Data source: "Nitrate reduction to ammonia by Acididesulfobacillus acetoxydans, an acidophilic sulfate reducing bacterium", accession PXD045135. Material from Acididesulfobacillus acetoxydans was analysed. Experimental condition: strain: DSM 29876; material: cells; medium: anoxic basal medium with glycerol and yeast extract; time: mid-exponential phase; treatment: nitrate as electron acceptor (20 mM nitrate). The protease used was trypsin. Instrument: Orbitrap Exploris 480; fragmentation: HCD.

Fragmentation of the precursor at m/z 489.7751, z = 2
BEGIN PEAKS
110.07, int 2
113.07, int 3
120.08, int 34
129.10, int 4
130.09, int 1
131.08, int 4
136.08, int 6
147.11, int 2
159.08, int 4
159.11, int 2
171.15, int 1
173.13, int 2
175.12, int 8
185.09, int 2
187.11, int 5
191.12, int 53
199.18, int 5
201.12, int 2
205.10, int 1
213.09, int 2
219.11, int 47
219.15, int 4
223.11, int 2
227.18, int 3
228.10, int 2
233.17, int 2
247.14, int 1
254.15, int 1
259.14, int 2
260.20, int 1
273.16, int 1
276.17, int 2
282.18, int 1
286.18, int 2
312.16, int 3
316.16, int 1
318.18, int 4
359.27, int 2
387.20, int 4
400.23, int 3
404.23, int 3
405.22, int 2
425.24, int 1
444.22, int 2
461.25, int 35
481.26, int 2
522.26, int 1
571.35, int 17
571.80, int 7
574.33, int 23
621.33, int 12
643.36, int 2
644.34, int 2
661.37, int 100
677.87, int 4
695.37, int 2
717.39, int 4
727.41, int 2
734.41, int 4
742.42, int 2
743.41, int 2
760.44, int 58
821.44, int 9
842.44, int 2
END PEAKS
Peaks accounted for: 661.37 (y_6), 760.44 (y_7), 191.12 (a_2), 219.11 (b_2), 461.25 (y_4), 120.08 (F immonium), 574.33 (y_5), 175.12 (y_1), 187.11 (internal-VS), 387.20 (b_4-H2O), 318.18 (b_3), 219.15 (internal-FV-CO), 404.23 (y_3), 643.36 (y_6-H2O), 159.11 (internal-VS-CO), 644.34 (y_6-NH3), 276.17 (y_2), 405.22 (b_4), 259.14 (y_2-NH3), 201.12 (internal-SL), 742.42 (y_7-H2O), 743.41 (y_7-NH3), 444.22 (y_4-NH3), 481.26 (prec-NH3++), 173.13 (internal-SL-CO), 247.14 (internal-FV)
Proposed peptides:
1. AFVSLGQTR (prob. 99%)
Modifications: none
Calculated monoisotopic mass: 977.5294 Da
Explained intensity: 76%
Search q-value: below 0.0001
Source protein: Exo-alpha-sialidase (DEACI_2063, A0A8S0Y4R9)
Residues: 273-281